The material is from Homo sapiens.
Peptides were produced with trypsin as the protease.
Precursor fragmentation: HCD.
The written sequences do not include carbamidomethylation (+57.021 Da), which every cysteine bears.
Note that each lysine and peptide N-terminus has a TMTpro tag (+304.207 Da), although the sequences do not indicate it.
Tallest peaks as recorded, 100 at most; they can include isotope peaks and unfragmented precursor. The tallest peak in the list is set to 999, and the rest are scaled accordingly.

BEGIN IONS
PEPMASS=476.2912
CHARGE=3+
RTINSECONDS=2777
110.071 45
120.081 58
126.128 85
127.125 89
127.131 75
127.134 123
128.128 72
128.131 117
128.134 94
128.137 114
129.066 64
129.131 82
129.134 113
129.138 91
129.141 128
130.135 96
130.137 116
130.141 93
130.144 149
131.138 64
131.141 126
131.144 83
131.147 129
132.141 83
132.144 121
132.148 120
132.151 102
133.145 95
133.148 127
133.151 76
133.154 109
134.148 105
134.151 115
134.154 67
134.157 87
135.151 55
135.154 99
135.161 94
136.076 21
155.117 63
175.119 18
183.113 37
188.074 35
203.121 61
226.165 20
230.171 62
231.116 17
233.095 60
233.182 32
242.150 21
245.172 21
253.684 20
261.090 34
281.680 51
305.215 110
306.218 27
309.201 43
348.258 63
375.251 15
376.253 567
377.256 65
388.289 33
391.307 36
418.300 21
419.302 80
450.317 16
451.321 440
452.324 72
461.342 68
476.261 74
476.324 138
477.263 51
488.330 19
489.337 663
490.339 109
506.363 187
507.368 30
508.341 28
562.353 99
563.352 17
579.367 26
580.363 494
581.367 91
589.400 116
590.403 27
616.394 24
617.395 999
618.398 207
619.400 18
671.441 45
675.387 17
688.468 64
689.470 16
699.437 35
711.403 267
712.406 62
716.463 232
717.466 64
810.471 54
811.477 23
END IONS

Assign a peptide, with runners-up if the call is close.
{"ALQVMEK": "99%"}

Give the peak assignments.
451.321,y_1
226.165,y_1²⁺
580.363,y_2
711.403,y_3
810.471,y_4
376.253,b_1
489.337,b_2
617.395,b_3
716.463,b_4
562.353,y_2-H2O
281.680,y_2-H2O²⁺
699.437,b_4-NH3
348.258,a_1
461.342,a_2
589.400,a_3
688.468,a_4
203.121,internal VM-CO
231.116,internal VM
233.095,internal ME-CO
242.150,internal LQ
261.090,internal ME
305.215,intact tag
126.128,reporter
127.125,reporter
127.131,reporter
127.134,reporter
128.128,reporter
128.131,reporter
128.134,reporter
128.137,reporter
129.131,reporter
129.134,reporter
129.138,reporter
129.141,reporter
130.135,reporter
130.137,reporter
130.141,reporter
130.144,reporter
131.138,reporter
131.141,reporter
131.144,reporter
131.147,reporter
132.141,reporter
132.144,reporter
132.148,reporter
132.151,reporter
133.145,reporter
133.148,reporter
133.151,reporter
133.154,reporter
134.148,reporter
134.151,reporter
134.154,reporter
134.157,reporter
135.151,reporter
135.154,reporter
135.161,reporter
306.218,intact tag+i
377.256,b_1+i
452.324,y_1+i
490.339,b_2+i
563.352,y_2-H2O+i
581.367,y_2+i
590.403,a_3+i
618.398,b_3+i
619.400,b_3+2i
689.470,a_4+i
712.406,y_3+i
717.466,b_4+i
811.477,y_4+i

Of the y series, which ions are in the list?
y1, y2, y3 and y4.

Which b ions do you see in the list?
b1, b2, b3 and b4.

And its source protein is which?
Small ribosomal subunit protein mS27 (MRPS27, Q92552), residues 259 to 265.